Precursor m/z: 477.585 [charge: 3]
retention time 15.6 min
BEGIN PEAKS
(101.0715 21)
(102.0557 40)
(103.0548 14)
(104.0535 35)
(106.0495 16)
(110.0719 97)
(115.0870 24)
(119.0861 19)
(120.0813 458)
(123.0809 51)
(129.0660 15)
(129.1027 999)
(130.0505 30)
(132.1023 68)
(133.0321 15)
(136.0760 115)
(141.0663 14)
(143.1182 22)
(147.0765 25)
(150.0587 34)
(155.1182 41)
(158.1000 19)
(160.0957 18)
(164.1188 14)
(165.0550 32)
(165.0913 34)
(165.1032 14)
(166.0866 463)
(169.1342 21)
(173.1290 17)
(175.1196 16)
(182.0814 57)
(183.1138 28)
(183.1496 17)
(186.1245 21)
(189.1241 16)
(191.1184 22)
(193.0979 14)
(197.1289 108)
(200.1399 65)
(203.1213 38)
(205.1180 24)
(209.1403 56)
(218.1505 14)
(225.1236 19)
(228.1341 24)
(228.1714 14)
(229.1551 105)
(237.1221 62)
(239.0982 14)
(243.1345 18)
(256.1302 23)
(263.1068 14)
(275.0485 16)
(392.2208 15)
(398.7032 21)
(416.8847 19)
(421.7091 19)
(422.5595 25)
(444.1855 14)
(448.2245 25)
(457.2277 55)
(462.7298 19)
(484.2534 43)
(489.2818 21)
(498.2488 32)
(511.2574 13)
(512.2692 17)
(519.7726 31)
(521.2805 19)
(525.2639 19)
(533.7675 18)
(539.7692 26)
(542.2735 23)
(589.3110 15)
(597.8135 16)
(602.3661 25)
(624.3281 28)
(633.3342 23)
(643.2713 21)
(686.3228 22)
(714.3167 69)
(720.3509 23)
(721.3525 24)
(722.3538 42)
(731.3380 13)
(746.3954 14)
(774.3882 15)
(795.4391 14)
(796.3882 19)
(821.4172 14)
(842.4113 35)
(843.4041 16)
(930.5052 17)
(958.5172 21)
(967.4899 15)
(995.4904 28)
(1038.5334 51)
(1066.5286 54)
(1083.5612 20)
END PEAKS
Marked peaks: 101.0715 [immonium Q], 120.0813 [immonium F], 166.0866 [y1], 183.1138 [y3^2], 197.1289 [a2], 225.1236 [b2], 237.1221 [y2], 398.7032 [b7^2], 444.1855 [int GDRD], 462.7298 [b8^2], 498.2488 [b9^2], 511.2574 [y9^2], 525.2639 [b5], 533.7675 [b10^2], 539.7692 [y10^2], 597.8135 [b11^2], 624.3281 [b12-H2O^2], 633.3342 [b12^2], 796.3882 [b7], 967.4899 [a9], 995.4904 [b9], 1038.5334 [a10], 1066.5286 [b10]
Possible sequences:
- [-17.0265]-QLKGDRDQAAKAF (99%)
Source protein: Uncharacterized protein (NITMOv2_3779, A0A0K2GGT6)
Protein positions: 161-173
Protein's organism: Nitrospira moscoviensis
Measured neutral mass: 1429.733 Da
Stretches of unproven order: Q1-L2, R6-D7

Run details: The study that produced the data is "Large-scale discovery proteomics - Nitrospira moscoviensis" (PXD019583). The sample material stems from Nitrospira moscoviensis. Sample conditions: strain: M-1; genome: NZ_CP011801.1; material: cells; medium: NOB mineral salts medium with nitrite; setting: membrane bioreactor, steady state; extract: membrane protein fraction (DDM solubilised). The protease used was chymotrypsin. Data acquired on Q Exactive.